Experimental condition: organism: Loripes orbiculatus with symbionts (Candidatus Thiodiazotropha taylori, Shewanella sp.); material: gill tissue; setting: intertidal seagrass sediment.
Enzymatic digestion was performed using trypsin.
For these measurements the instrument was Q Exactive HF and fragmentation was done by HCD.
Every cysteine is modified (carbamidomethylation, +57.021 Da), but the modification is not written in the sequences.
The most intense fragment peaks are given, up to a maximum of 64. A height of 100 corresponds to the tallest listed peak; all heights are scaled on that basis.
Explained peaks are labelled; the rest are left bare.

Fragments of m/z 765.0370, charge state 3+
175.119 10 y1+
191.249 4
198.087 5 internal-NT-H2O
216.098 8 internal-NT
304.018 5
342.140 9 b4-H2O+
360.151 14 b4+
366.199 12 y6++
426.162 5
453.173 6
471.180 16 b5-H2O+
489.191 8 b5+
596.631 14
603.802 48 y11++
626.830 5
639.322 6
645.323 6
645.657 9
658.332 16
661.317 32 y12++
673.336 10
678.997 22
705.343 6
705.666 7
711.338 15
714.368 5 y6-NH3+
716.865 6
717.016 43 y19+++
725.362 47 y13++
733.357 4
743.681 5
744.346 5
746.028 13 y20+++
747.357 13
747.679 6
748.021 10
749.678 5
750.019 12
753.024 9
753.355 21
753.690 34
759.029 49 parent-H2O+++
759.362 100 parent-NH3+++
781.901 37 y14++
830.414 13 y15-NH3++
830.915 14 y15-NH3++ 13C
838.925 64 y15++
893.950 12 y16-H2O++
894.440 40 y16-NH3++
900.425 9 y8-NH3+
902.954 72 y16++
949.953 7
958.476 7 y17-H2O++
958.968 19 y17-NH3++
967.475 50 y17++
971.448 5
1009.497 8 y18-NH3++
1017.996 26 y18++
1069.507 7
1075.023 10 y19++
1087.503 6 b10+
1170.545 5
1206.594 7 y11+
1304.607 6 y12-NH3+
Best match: GSNTEQNLKDAFAGESQANRR
Confidence: very strong, 99%
Mods: none; Calculated mass: 2292.0843 Da; Bond coverage: 12 of 20; Precursor neutral mass: 2292.089 Da; Order taken from the database: A11-E15, S16-R20